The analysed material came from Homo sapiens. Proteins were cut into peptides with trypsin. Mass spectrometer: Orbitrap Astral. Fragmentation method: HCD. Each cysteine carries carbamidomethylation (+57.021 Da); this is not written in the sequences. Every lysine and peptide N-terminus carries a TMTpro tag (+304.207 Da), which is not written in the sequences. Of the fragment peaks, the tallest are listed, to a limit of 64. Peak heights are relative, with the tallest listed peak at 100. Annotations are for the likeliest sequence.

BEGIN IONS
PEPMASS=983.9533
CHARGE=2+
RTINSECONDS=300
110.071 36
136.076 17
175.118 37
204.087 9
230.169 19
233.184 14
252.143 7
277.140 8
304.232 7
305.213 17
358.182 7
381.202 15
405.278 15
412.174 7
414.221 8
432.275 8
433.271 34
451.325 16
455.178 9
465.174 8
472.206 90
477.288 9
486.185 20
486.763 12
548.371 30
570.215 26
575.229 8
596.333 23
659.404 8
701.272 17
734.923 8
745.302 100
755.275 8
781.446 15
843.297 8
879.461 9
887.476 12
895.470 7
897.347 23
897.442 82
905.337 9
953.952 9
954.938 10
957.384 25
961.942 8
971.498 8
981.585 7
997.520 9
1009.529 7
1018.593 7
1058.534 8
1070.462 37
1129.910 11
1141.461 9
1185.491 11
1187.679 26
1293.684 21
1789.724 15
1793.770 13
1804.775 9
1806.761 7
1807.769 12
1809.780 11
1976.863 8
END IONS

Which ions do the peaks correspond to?
  110.071 H immonium
  136.076 Y immonium
  175.118 y1
  305.213 cleaved tag
  405.278 a1
  433.271 b1
  455.178 y3-NH3
  465.174 int. YWD
  472.206 y3
  596.333 b2
  745.302 y6
  843.297 y7-NH3
  897.442 b4
  957.384 y8
  1070.462 y9
  1185.491 y10

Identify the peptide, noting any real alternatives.
QYWDIPDGTDCHR (99%)

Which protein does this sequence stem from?
NADH dehydrogenase [ubiquinone] 1 alpha subcomplex subunit 11 (NDUFA11, Q86Y39), residues 8 to 20.